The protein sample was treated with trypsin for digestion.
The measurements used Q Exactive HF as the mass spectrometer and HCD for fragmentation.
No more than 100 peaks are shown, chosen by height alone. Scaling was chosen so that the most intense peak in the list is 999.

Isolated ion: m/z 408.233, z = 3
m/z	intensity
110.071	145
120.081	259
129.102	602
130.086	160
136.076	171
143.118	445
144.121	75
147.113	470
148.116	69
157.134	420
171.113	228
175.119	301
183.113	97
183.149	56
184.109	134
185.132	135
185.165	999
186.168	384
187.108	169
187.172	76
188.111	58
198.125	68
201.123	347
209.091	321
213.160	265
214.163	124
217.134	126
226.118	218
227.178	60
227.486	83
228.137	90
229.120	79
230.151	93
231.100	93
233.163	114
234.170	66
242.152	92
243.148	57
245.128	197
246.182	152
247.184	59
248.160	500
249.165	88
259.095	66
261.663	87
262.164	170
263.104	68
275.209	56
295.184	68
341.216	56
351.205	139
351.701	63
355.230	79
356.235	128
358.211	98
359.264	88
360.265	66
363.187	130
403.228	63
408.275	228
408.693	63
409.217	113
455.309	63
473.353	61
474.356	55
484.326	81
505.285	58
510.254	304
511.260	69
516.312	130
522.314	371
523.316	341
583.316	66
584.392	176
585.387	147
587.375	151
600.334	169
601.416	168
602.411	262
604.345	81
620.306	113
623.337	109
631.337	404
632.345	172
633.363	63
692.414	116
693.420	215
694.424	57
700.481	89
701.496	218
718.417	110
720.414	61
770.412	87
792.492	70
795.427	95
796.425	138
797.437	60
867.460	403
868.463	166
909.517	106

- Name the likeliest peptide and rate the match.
  1) LNKPFIFDTK | confident

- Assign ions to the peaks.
    129.102 y1-H2O
  248.160 y2
  147.113 y1
  867.460 y7
  510.254 y4
  120.081 imm F
  868.463 y7 isotope
  130.086 y1-NH3
  363.187 y3
  356.235 b3
  623.337 y5
  230.151 y2-H2O
  228.137 b2
  249.165 y2 isotope
  770.412 y6
  511.260 y4 isotope
  148.116 y1 isotope
  583.316 b5-NH3